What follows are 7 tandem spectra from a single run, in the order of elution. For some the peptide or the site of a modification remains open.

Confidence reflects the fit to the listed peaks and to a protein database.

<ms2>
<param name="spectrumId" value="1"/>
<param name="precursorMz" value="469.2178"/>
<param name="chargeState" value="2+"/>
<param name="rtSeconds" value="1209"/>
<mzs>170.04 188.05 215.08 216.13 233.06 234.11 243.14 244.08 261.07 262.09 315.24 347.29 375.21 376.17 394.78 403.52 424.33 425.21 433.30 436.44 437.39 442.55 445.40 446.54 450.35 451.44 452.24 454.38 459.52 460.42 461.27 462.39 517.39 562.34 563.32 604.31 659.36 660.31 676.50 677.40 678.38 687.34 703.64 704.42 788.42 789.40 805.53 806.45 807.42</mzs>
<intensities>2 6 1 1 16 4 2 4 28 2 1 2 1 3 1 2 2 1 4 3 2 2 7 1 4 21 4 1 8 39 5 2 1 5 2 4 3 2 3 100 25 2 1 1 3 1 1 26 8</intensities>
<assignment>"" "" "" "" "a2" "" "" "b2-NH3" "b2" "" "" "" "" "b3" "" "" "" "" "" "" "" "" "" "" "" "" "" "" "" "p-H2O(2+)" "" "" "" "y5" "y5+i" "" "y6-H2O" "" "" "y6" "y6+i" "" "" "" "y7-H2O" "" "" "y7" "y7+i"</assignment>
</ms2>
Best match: MEN[Deamidated]TNLSK (prob. 0.90); else MENTN[Deamidated]LSK (prob. 0.05)
Localization is not certain.
Molecular formula: C37H64N10O16S | Precursor mass error: -1.3 ppm | Bonds covered: 3 of 7 | Protein match: Valine--tRNA ligase (valS, Q180A1) | Residues: 1-8 | Taxon: Clostridioides difficile

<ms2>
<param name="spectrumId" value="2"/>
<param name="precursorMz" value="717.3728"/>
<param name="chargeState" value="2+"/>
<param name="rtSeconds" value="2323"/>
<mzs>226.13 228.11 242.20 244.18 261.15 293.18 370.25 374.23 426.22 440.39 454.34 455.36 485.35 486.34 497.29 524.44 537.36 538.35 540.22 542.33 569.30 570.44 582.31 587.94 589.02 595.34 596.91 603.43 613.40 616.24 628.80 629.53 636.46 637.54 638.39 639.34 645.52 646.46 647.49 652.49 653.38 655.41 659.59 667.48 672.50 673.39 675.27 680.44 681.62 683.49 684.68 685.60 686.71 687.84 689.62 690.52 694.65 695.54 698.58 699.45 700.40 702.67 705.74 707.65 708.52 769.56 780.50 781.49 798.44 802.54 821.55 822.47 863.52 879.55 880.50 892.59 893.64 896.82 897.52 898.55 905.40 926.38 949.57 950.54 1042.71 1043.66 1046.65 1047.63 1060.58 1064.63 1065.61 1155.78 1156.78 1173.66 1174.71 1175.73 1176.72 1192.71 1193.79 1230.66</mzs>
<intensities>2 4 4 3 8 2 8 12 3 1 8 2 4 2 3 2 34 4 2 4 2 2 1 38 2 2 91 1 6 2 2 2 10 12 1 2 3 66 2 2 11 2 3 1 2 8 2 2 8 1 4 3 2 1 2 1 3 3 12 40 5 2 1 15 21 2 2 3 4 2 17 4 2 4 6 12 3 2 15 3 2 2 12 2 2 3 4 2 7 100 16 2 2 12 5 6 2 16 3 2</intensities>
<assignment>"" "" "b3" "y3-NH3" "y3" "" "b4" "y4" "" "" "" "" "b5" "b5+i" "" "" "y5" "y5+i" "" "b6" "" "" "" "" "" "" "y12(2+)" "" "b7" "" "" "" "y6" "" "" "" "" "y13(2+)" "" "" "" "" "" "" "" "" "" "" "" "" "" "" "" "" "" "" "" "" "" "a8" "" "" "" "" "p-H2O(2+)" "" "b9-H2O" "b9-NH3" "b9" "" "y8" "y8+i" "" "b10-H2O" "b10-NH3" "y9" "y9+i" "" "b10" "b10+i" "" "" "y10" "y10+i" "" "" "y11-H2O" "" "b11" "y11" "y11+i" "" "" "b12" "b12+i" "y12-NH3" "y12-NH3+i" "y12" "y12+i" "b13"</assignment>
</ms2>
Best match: AAVQN[Deamidated]GANAVYLGGK (prob. 0.99)
Molecular formula: C62H100N18O21 | Precursor mass error: +0.0 ppm | Bonds covered: 11 of 14 | Protein match: Peptidase, U32 family (CD630_07030, Q189P9) | Residues: 18-32 | Taxon: Clostridioides difficile

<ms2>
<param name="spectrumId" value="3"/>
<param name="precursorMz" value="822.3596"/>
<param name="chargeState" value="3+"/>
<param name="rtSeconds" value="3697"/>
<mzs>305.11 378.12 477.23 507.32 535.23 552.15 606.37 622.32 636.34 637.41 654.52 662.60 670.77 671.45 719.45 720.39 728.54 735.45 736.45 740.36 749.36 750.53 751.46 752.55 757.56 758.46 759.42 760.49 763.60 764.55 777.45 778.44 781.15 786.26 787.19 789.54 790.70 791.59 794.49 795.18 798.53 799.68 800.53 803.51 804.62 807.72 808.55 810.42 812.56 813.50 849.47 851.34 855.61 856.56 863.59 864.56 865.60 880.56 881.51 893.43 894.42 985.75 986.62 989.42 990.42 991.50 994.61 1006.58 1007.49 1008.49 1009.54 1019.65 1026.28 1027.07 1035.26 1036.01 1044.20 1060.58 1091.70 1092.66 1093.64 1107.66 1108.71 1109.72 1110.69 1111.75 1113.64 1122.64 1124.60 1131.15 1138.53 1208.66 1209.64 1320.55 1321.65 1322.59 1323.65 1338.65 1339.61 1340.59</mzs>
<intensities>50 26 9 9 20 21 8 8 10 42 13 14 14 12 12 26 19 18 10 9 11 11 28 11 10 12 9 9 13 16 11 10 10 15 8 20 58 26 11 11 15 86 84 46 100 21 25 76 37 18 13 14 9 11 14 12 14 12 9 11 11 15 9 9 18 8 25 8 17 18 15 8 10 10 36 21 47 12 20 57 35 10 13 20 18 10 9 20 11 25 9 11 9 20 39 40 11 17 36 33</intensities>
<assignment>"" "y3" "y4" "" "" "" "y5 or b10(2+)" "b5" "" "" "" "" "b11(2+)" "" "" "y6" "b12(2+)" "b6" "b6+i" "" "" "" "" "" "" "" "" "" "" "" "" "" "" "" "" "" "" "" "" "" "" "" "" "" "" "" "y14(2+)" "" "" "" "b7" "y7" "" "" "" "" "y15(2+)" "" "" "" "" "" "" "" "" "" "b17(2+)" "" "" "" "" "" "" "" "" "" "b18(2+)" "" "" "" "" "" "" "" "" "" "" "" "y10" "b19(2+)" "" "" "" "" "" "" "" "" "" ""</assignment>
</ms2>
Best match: HNLEQLNTM[Oxidation]NEDGTMNEVC[Propionamide]GK via the M+1 peak (prob. 0.99)
Molecular formula: C97H158N30O39S3 | Bonds covered: 10 of 20 | Protein match: Valine--tRNA ligase (valS, Q180A1) | Residues: 292-312 | Taxon: Clostridioides difficile

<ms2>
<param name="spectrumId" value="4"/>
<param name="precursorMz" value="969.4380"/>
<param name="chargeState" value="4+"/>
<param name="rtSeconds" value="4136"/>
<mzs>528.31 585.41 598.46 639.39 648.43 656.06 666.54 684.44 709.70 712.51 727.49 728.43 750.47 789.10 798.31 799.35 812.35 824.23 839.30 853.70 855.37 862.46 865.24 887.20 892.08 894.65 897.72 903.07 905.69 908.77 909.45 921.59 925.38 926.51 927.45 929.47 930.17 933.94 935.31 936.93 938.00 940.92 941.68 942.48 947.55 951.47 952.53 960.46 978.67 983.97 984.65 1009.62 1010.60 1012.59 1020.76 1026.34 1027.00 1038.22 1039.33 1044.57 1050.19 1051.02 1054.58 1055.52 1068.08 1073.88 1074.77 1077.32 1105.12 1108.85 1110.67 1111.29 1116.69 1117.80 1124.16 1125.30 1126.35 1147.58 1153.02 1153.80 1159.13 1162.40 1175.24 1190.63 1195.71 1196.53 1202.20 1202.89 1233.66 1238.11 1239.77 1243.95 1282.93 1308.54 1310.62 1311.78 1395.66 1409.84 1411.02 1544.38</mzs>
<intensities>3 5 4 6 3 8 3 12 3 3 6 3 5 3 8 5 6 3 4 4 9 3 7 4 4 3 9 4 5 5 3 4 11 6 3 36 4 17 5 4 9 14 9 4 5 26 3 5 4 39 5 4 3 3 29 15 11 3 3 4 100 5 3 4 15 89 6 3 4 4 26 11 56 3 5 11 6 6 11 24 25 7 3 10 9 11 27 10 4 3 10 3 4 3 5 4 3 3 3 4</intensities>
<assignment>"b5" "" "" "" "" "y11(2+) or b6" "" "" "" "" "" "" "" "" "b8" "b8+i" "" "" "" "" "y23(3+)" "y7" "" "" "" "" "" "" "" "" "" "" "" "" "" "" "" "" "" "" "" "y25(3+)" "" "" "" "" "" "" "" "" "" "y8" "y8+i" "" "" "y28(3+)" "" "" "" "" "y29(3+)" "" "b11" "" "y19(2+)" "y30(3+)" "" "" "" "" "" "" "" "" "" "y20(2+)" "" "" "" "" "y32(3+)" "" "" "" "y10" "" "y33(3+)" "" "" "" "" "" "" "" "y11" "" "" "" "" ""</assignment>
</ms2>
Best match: AAQEQQAAQGAEQAQDNGPKDDNVVDADFKEVDEDK via the M+1 peak (prob. 0.60); else AAQEQQAAQGAEQAQDN[Deamidated]GPKDDNVVDADFKEVDEDK (prob. 0.15); else AAQEQQAAQGAEQAQDNGPKDDN[Deamidated]VVDADFKEVDEDK (prob. 0.10)
Protein match: Chaperone protein DnaK (dnaK, Q182E8) | Residues: 580-615 | Taxon: Clostridioides difficile

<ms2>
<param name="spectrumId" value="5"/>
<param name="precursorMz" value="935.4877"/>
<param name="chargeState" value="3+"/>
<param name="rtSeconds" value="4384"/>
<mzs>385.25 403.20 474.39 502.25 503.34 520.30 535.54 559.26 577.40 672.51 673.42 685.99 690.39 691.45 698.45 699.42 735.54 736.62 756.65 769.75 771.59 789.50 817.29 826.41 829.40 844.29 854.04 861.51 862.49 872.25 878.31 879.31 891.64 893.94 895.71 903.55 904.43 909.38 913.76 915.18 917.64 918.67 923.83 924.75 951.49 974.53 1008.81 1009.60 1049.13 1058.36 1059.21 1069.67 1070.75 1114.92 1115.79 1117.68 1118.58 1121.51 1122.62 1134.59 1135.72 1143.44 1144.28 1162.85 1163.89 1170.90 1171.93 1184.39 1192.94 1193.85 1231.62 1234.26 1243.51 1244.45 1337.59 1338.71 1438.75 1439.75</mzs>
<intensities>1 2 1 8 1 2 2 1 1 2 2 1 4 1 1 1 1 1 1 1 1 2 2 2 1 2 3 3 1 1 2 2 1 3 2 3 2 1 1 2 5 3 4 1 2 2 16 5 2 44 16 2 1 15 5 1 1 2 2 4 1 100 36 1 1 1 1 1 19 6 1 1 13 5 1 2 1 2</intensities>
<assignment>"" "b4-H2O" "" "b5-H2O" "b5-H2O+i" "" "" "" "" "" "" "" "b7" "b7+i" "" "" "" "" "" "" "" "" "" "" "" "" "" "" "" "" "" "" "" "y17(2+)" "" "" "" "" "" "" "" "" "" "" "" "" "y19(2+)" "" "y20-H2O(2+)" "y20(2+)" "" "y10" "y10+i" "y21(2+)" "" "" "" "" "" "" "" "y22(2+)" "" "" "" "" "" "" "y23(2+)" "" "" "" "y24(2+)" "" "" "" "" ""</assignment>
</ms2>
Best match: N[Deamidated]GFTVGIVDDVTNTSLTPSEPIKIASK (prob. 0.95)
Molecular formula: C123H202N30O44 | Precursor mass error: -2.8 ppm | Bonds covered: 8 of 26 | Protein match: Pyruvate:ferredoxin oxidoreductase (pfo, Q183B6) | Residues: 388-414 | Taxon: Clostridioides difficile

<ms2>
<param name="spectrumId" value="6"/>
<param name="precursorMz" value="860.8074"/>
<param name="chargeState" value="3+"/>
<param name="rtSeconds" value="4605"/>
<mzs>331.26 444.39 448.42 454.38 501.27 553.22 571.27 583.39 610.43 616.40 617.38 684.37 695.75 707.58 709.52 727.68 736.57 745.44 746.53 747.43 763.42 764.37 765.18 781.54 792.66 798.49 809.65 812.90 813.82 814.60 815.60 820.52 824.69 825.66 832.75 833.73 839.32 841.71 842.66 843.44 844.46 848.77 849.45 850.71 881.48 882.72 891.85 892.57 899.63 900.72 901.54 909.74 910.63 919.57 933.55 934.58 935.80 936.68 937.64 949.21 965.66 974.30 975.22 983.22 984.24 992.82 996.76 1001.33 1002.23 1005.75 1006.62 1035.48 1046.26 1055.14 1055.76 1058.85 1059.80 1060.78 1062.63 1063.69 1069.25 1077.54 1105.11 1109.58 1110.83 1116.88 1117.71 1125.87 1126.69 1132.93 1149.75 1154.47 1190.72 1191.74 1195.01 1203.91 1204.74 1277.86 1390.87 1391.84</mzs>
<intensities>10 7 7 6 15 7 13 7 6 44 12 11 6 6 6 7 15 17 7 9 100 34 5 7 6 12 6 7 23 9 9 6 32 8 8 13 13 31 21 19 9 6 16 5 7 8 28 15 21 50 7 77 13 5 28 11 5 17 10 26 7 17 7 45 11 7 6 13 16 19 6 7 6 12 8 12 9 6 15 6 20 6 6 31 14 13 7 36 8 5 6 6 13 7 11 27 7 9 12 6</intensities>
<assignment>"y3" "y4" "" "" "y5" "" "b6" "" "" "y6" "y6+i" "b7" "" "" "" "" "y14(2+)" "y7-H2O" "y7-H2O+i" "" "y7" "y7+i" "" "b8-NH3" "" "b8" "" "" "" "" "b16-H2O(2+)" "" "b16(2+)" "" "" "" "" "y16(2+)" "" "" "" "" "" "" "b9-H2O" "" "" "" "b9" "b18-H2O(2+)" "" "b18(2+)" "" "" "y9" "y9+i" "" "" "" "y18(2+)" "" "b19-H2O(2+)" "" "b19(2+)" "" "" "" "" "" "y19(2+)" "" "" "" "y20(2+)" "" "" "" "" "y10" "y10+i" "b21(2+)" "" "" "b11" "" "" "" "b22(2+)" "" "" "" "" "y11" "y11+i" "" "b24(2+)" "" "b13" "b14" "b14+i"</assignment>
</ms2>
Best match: SVGEVVINTPLPAIQEAVFN[Deamidated]GIGVR (prob. 0.98)
Molecular formula: C116H190N30O36 | Precursor mass error: +1.7 ppm | Bonds covered: 16 of 24 | Protein match: Xanthine dehydrogenase subunit XdhD,molybdopterin-binding (XdhD, Q188G6) | Residues: 713-737 | Taxon: Clostridioides difficile

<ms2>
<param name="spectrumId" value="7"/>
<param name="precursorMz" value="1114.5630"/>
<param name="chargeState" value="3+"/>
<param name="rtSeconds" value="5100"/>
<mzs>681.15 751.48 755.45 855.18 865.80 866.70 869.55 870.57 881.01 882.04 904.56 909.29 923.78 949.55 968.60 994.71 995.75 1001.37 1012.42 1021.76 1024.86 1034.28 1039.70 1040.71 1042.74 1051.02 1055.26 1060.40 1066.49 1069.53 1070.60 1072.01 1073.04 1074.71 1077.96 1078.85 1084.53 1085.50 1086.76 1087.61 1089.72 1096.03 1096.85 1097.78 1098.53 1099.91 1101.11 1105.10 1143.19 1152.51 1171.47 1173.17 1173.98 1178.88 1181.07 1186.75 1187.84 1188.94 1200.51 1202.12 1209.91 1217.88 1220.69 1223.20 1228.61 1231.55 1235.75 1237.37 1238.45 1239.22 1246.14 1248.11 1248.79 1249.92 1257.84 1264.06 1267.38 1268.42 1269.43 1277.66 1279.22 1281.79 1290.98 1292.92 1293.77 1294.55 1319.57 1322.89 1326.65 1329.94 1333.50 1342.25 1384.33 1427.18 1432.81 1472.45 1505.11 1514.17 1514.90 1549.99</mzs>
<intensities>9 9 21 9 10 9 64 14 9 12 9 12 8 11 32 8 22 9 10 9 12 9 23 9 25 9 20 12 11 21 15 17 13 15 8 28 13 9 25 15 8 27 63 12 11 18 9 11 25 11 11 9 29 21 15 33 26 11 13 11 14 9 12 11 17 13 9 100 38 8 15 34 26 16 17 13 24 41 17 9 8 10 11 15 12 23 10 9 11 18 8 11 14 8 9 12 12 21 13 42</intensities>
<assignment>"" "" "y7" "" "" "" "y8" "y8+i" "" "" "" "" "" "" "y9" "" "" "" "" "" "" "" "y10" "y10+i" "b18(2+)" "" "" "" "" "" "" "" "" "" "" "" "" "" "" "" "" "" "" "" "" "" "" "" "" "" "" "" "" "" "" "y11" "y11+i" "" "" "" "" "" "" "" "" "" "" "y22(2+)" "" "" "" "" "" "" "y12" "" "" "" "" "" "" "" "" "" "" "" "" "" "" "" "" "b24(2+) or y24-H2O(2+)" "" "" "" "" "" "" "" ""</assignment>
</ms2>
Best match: ALVMKPIDTQLDTELDNWAFAVNPDEVAPK via the M+1 peak (prob. 0.75); else ALVMKPIDTQLDTELDN[Deamidated]WAFAVNPDEVAPK (prob. 0.05)
Deamidation and a 13C precursor both add about 1 Da.

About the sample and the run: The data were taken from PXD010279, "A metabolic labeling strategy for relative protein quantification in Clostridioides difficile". The sample was taken from Clostridioides difficile 630. Cytosolic protein from sonicated cells, 14N sample mixed 1:1 with 15N heavy standard, SDS-PAGE with 10 gel slices, in-gel trypsin digestion, iRT peptides; nanoLC C18 80 min gradient, LTQ Orbitrap Velos Pro, top-20 DDA. Digestion of the proteins employed trypsin. For these measurements the instrument was LTQ Orbitrap Velos and fragmentation was done by CID. Fragment m/z values are accurate only to about 0.5.